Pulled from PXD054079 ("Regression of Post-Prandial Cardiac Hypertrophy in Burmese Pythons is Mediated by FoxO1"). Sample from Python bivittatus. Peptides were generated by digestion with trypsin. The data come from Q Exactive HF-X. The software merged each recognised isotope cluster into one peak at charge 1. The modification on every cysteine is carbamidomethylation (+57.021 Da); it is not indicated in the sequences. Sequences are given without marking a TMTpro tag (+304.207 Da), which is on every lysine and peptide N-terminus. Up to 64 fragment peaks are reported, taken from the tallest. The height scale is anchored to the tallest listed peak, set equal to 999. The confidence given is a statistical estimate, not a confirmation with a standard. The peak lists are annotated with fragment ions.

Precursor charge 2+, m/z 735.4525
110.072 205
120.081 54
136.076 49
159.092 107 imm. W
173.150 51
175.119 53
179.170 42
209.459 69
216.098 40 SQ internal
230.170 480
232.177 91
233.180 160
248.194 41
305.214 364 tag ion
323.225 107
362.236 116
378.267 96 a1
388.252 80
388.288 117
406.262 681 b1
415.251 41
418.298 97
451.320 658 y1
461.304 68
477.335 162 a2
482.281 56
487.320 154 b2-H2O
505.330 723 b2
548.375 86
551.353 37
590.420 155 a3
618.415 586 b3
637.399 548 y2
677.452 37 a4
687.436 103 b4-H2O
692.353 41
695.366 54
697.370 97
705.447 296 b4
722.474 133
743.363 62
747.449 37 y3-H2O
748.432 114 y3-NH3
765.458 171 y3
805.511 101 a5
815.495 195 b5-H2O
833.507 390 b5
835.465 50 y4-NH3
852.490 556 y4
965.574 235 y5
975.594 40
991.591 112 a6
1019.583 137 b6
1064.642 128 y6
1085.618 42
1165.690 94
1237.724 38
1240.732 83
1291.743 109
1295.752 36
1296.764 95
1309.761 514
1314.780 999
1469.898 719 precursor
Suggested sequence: TVISQWK (prob. 99%)
Formula: C56[13C]14H114N12[15N]4O17 | Monoisotopic mass: 1468.8899 Da | Intensity explained: 63% | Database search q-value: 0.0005 | Protein's organism: Python bivittatus | Observed mass: 1468.890 Da